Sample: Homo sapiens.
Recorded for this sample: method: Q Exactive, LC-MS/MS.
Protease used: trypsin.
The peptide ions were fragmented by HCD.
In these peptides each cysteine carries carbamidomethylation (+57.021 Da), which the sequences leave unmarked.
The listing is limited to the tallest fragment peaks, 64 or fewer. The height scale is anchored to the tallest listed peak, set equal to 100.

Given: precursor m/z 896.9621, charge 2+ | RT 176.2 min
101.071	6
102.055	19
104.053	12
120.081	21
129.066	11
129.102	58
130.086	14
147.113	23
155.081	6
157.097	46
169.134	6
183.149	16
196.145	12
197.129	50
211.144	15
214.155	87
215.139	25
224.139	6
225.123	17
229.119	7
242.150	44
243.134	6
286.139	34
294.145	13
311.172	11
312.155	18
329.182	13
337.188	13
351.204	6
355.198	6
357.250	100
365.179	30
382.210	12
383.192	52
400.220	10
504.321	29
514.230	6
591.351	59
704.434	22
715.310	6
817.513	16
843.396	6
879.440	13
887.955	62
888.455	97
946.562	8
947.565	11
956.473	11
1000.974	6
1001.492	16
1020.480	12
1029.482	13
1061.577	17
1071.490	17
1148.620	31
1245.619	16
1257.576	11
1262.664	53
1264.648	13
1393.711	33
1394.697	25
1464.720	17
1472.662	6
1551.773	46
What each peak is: 147.113 y1, 357.250 y3, 504.321 y4, 591.351 y5, 704.434 y6, 817.513 y7, 946.562 y8, 1148.620 y10, 1262.664 y11, 1393.711 y12, 1551.773 y14, 242.150 b2, 329.182 b3, 400.220 b4, 129.102 y1-H2O, 130.086 y1-NH3, 224.139 b2-H2O, 225.123 b2-NH3, 311.172 b3-H2O, 312.155 b3-NH3, 382.210 b4-H2O, 383.192 b4-NH3, 514.230 b5-NH3, 715.310 b7-NH3, 101.071 a1, 214.155 a2, 887.955 precursor-H2O++, 888.455 precursor-NH3++, 183.149 int PL-CO, 211.144 int PL, 215.139 int EL-CO, 243.134 int EL, 102.055 imm(E), 104.053 imm(M), 120.081 imm(F)
Likeliest peptide: QLSAMNSDELISFPLK 0.99
Modified residues: none; Chemical formula: C79H129N19O26S; Calculated monoisotopic mass: 1791.9077 Da; Share of listed intensity explained: 70%; Bonds covered: 12 of 15; Neutral mass: 1791.910 Da